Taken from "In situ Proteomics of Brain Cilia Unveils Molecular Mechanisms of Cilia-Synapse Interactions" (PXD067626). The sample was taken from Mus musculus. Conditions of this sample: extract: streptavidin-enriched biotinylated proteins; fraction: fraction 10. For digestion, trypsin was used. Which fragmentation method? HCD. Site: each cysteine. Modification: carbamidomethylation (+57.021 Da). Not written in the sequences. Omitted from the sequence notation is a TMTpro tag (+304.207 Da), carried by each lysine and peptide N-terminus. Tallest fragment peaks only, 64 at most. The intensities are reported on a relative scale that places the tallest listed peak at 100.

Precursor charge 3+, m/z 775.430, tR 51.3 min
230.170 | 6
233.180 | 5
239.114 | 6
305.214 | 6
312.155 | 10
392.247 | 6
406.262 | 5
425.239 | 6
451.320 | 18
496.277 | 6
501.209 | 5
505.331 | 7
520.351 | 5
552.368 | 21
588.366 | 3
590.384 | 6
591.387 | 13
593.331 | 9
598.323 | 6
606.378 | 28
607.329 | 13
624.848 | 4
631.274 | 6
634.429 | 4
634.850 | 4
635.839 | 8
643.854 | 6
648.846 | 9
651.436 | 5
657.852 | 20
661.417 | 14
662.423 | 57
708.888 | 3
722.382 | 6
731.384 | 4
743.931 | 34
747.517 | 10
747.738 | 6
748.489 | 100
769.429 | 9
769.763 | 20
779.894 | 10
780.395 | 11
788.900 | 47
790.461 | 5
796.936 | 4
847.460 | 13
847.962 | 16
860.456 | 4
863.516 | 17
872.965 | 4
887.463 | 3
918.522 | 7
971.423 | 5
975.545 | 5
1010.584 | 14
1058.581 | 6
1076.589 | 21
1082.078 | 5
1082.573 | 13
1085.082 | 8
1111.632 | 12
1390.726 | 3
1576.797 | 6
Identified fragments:
m/z 239.114: internal TH
m/z 305.214: whole tag
m/z 312.155: internal DPV
m/z 392.247: b1
m/z 451.320: y1
m/z 501.209: internal HTFD
m/z 505.331: b2
m/z 552.368: y2
m/z 588.366: b3-H2O
m/z 598.323: b9-H2O^2+
m/z 606.378: b3
m/z 607.329: b9^2+
m/z 624.848: y8^2+
m/z 648.846: b10-H2O^2+
m/z 651.436: y3
m/z 657.852: b10^2+
m/z 722.382: b11-H2O^2+
m/z 731.384: b11^2+
m/z 748.489: y4
m/z 769.429: p-H2O^3+
m/z 769.763: p-H2O^3+ 13C
m/z 779.894: b12-H2O^2+
m/z 780.395: b12-H2O^2+ 13C
m/z 788.900: b12^2+
m/z 790.461: b5
m/z 863.516: y5
m/z 918.522: b6
m/z 975.545: b7
m/z 1010.584: y6
m/z 1058.581: b8-H2O
m/z 1076.589: b8
m/z 1111.632: y7
m/z 1576.797: b12
Ranking:
1. SLTPSQGTHTFDPVTK - almost certain
Cleavages seen: 14 of 15
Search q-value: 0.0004
Species: Mus musculus
Precursor neutral mass: 2323.268 Da
Order not shown by the fragments: P4-S5